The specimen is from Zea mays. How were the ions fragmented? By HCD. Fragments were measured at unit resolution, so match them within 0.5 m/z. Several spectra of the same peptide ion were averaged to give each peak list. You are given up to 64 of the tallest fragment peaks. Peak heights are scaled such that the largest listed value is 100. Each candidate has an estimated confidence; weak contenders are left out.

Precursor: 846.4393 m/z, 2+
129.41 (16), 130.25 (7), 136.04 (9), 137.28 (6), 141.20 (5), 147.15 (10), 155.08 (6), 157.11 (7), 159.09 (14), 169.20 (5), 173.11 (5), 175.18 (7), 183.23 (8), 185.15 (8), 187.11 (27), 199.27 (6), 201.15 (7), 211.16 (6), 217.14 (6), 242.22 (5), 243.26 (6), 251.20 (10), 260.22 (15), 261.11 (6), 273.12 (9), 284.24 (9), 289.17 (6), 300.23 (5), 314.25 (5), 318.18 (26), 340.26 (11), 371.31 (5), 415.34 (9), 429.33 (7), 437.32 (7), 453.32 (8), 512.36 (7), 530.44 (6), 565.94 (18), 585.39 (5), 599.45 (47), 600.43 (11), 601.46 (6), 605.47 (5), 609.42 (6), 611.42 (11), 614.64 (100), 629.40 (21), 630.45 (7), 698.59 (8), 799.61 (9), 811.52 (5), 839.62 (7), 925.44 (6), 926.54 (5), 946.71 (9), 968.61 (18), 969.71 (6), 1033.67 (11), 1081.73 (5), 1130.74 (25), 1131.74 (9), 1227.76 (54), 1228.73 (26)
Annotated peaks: y_1 at 147.15; a_2 at 159.09; b_2-H2O at 169.20; b_2 at 187.11; y_2-H2O at 242.22; y_2-NH3 at 243.26; y_2 at 260.22; b_3-H2O at 300.23; b_3 at 318.18; y_3-H2O at 371.31; a_4 at 437.32; y_10++ at 565.94; y_5 at 599.45; y_5 iso1 at 600.43; y_11++ at 614.64; y_6 at 698.59; y_7 at 799.61; y_8 at 946.71; y_9 at 1033.67; y_10 at 1130.74; y_10 iso1 at 1131.74; y_11 at 1227.76; y_11 iso1 at 1228.73
Proposed peptides:
- GEMFPPSFTVPLELK (confidence 99%)
Formula: C80H122N16O22S | Theoretical neutral mass: 1690.8640 Da